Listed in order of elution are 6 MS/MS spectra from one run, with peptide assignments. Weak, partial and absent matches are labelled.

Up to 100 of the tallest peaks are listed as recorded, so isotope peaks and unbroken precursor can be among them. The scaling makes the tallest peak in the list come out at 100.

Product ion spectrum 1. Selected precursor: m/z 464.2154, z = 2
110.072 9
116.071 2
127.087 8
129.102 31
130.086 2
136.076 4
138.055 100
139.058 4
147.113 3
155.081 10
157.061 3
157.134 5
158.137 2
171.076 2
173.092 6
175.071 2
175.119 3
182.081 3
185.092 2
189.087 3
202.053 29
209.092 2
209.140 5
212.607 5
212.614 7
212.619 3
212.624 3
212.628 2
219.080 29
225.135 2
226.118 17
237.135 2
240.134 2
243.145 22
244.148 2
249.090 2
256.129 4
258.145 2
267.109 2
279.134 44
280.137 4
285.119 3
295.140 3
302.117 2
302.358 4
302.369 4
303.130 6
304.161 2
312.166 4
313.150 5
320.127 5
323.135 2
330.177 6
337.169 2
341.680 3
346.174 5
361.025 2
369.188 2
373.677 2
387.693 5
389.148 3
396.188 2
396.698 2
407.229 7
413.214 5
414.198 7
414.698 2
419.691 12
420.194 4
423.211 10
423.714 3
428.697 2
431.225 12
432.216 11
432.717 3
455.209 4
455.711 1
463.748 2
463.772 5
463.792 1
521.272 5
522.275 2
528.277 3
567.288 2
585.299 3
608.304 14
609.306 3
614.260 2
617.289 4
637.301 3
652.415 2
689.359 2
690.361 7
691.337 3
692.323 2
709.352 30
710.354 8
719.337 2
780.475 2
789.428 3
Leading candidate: AM[Oxidation]TSNKPY
Certainty: 0.99
Modified residues: oxidation on M2 | Share of listed intensity explained: 40% | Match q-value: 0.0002 | Precursor neutral mass: 926.416 Da | Residues whose order the peaks leave open: none
Peak assignments: 279.134 y2, 709.352 y6, 219.080 b2, 608.304 y5, 431.225 TSNK internal, 419.691 y7-H2O²⁺, 432.216 precursor-CH4SO²⁺, 155.081 b2-CH4SO, 710.354 y6 iso1, 407.229 y3, 303.130 TSN internal, 330.177 SNK internal, 521.272 y4, 346.174 y6-H2O²⁺, 320.127 b3, 420.194 y7-H2O²⁺ iso1, 455.209 precursor-H2O²⁺, 256.129 b3-CH4SO, 312.166 SNK-H2O internal, 280.137 y2 iso1, 136.076 imm Y, 285.119 TSN-H2O internal, 691.337 y6-H2O, 432.717 precursor-CH4SO²⁺ iso1, 609.306 y5 iso1, 585.299 b6-CH4SO, 182.081 y1, 389.148 b4-H2O, 373.677 b7²⁺, 428.697 y7²⁺, 692.323 y6-NH3, 302.117 b3-H2O, 396.698 y7-CH4SO²⁺, 522.275 y4 iso1, 455.711 precursor-H2O²⁺ iso1

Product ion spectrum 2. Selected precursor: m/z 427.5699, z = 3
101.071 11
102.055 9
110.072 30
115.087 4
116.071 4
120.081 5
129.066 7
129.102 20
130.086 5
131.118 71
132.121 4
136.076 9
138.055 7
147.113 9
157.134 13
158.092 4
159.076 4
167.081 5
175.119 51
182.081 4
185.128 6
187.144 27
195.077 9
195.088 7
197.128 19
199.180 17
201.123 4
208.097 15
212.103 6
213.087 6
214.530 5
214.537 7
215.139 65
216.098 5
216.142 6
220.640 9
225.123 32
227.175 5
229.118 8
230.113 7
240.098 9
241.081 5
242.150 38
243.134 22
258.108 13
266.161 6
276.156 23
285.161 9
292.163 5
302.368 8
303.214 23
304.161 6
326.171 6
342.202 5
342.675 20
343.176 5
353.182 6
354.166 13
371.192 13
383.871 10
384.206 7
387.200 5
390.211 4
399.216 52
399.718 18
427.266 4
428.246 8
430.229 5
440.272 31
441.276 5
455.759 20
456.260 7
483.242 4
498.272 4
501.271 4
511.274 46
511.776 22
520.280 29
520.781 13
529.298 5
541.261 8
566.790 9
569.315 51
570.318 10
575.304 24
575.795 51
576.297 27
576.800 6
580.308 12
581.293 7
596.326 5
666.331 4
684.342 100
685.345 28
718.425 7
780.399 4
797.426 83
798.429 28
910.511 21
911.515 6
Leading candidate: LQEIIDEHKR
Certainty: 0.99
Modified residues: none | Share of listed intensity explained: 73% | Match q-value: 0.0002 | Precursor neutral mass: 1279.688 Da | Residues whose order the peaks leave open: L1-Q2
Peak assignments: 684.342 y5, 797.426 y6, 215.139 EI-CO internal, 399.216 y6²⁺, 575.795 y9-NH3²⁺, 175.119 y1, 569.315 y4, 511.274 y8-H2O²⁺, 242.150 b2, 225.123 b2-NH3, 440.272 y3, 110.072 imm H, 520.280 y8²⁺, 798.429 y6 iso1, 685.345 y5 iso1, 576.297 y9-NH3²⁺ iso1, 575.304 y9-H2O²⁺, 276.156 y4-H2O²⁺, 303.214 y2, 511.776 y8-H2O²⁺ iso1, 243.134 EI internal, 910.511 y7, 342.675 y5²⁺, 455.759 y7²⁺, 399.718 y6²⁺ iso1, 199.180 II-CO internal, 520.781 y8²⁺ iso1, 258.108 QE internal, 354.166 b3-NH3, 371.192 b3, 101.071 imm Q, 570.318 y4 iso1, 285.161 y4²⁺, 220.640 y3²⁺, 102.055 imm E, 240.098 QE-H2O internal, 229.118 ID internal, 230.113 QE-CO internal, 456.260 y7²⁺ iso1, 576.800 y9-NH3²⁺ iso2, 911.515 y7 iso1, 353.182 b3-H2O, 216.142 EI-CO internal iso1, 266.161 HK internal, 441.276 y3 iso1, 342.202 IID internal, 227.175 II internal, 343.176 y5²⁺ iso1, 666.331 y5-H2O, 390.211 y6-H2O²⁺, 158.092 y1-NH3, 780.399 y6-NH3, 201.123 ID-CO internal

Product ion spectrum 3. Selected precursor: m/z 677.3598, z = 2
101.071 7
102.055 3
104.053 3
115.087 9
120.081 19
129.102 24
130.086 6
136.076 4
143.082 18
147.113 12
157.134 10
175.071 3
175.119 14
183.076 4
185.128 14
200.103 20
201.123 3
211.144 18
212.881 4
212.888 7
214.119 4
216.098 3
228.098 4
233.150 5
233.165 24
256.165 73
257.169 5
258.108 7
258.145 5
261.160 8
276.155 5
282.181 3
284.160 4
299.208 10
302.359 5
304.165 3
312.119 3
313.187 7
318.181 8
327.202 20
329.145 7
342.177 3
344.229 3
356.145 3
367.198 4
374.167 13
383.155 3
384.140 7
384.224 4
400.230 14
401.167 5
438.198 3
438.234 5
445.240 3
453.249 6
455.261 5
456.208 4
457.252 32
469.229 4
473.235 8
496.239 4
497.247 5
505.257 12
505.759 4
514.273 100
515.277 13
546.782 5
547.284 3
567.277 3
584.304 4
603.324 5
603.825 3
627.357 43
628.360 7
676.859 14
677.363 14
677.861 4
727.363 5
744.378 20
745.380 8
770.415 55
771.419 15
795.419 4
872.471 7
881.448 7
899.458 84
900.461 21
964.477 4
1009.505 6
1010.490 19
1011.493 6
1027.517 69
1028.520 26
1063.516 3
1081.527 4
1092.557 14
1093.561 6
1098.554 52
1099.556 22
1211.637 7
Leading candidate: FLGYKPEEIEK as its M+1 isotope
Certainty: 0.90
Modified residues: none | Share of listed intensity explained: 18% | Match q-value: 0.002 | Precursor neutral mass: 1352.705 Da (M+1 peak) | Residues whose order the peaks leave open: P6-E8
Peak assignments: 233.165 a2, 129.102 y1-H2O, 744.378 y6, 120.081 imm F, 676.859 precursor²⁺, 677.363 precursor²⁺ iso1, 1092.557 y9, 147.113 y1, 261.160 b2, 318.181 b3, 745.380 y6 iso1, 872.471 y7, 1093.561 y9 iso1, 130.086 y1-NH3, 258.145 y2-H2O, 276.155 y2, 546.782 y9²⁺, 603.324 y10²⁺, 677.861 precursor²⁺ iso2, 136.076 imm Y, 964.477 b8, 547.284 y9²⁺ iso1, 102.055 imm E, 603.825 y10²⁺ iso1

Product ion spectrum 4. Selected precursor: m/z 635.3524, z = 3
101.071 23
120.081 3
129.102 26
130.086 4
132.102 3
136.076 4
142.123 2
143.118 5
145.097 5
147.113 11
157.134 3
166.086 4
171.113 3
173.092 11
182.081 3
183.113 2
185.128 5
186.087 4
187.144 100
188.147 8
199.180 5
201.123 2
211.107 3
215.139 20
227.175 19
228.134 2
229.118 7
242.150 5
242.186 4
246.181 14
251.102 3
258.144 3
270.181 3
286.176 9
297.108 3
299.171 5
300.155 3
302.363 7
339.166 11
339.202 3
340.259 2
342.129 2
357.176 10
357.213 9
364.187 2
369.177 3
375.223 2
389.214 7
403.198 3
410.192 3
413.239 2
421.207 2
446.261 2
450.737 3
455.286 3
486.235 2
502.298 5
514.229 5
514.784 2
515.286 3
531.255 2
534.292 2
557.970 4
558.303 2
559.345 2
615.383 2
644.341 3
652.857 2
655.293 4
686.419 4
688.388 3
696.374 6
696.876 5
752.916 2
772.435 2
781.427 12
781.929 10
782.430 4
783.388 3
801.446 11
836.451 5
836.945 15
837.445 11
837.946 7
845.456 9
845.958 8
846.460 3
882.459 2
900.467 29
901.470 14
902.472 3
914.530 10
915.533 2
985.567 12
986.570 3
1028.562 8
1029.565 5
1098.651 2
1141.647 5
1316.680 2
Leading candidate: TLQGLSYLKPDELAQ[Deamidated]VK
Certainty: 0.99
Modified residues: deamidation on Q15 | Share of listed intensity explained: 70% | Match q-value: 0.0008 | Precursor neutral mass: 1903.035 Da | Residues whose order the peaks leave open: T1-L2, P10-D11
Peak assignments: 187.144 a2, 900.467 y8, 129.102 y1-H2O, 101.071 imm Q, 215.139 b2, 836.945 y15-NH3²⁺, 246.181 y2, 901.470 y8 iso1, 781.427 y14²⁺, 147.113 y1, 837.445 y15-NH3²⁺ iso1, 781.929 y14²⁺ iso1, 357.213 y3-H2O, 845.456 y15²⁺, 1028.562 y9, 845.958 y15²⁺ iso1, 188.147 a2 iso1, 229.118 Q[Deamidated]V internal, 837.946 y15-NH3²⁺ iso2, 696.374 y12²⁺, 1029.565 y9 iso1, 143.118 GL-CO internal, 836.451 y15-H2O²⁺, 696.876 y12²⁺ iso1, 299.171 LQG internal, 185.128 LA internal, 242.150 LQ internal, 1141.647 y10, 136.076 imm Y, 130.086 y1-NH3, 782.430 y14²⁺ iso2, 655.293 PDELAQ[Deamidated] internal, 242.186 LK internal, 186.087 QG internal, 846.460 y15²⁺ iso2, 902.472 y8 iso2, 688.388 y6, 171.113 GL internal, 300.155 AQ[Deamidated]V internal, 644.341 y11-NH3²⁺, 258.144 GLS internal, 251.102 SY internal, 450.737 y8²⁺, 157.134 LA-CO internal, 515.286 y9²⁺ iso1, 752.916 y13²⁺, 201.123 LS internal, 342.129 PDE internal, 183.113 LS-H2O internal, 652.857 y11²⁺, 559.345 y5, 364.187 LSY internal, 446.261 y4, 375.223 y3, 413.239 LAQ[Deamidated]V internal, 882.459 y8-H2O, 514.784 y9²⁺, 421.207 GLSY internal

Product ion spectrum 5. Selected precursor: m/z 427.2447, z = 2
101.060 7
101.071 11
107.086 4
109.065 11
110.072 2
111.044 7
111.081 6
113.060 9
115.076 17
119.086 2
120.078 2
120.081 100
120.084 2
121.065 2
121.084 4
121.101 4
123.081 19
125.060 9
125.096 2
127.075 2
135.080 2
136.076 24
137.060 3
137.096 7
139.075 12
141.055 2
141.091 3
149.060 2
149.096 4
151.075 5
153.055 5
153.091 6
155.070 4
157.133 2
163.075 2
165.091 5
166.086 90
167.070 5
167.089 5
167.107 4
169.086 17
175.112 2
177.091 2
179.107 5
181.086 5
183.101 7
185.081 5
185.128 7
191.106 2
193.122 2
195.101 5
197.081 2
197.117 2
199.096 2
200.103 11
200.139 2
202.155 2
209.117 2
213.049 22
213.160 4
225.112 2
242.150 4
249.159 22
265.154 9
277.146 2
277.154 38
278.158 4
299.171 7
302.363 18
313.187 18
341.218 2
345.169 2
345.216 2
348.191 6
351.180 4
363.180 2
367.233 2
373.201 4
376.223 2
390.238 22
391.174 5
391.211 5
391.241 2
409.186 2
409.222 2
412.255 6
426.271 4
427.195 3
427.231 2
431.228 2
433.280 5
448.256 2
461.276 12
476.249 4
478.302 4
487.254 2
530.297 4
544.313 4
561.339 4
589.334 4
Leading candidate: LYLAQVF
Certainty: 0.90
Modified residues: none | Share of listed intensity explained: 54% | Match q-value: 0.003 | Precursor neutral mass: 852.475 Da | Residues whose order the peaks leave open: L1-Y2
Peak assignments: 120.081 imm F, 166.086 y1, 277.154 b2, 136.076 imm Y, 249.159 a2, 390.238 b3, 313.187 LAQ internal, 461.276 b4, 101.071 imm Q, 200.103 AQ internal, 265.154 y2, 185.128 LA internal, 299.171 AQV internal, 348.191 YLA internal, 412.255 LAQV internal, 167.089 y1 iso1, 433.280 a4, 121.084 imm F iso1, 278.158 b2 iso1, 561.339 a5, 476.249 YLAQ internal, 589.334 b5, 157.133 LA-CO internal, 391.241 b3 iso1

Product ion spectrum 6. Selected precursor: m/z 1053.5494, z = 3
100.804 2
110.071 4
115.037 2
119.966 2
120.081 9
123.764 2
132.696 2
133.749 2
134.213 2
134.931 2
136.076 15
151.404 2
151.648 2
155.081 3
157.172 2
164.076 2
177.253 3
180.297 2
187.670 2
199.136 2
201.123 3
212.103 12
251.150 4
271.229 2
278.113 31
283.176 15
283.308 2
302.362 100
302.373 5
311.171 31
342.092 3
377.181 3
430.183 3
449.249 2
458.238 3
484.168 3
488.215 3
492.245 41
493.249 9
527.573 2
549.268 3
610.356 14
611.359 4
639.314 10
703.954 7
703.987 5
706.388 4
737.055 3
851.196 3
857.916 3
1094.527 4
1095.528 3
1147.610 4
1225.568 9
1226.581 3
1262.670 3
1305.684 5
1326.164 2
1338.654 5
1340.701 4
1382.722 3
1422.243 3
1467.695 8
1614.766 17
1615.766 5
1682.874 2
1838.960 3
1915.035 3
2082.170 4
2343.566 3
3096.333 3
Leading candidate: YNVTASGTAGANLVGVQATWTIDKEPPAPTK as its M+1 isotope
Certainty: 0.80
Other contenders: YNVTASGTAGAN[Deamidated]LVGVQATWTIDKEPPAPTK (0.10)
Either deamidation, or the instrument picked a heavier isotope.
Precursor neutral mass: 3157.626 Da (M+1 peak)
Peak assignments for the leading candidate: 278.113 b2, 136.076 imm Y, 610.356 y6, 1340.701 y27²⁺, 611.359 y6 iso1, 377.181 b3, 1382.722 y12, 549.268 b5, 1838.960 y17, 1682.874 y15

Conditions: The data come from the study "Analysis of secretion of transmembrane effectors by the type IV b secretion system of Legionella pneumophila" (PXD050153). The analysed material came from Legionella pneumophila. The sample was digested using trypsin. Spectra were recorded on Q Exactive using HCD fragmentation.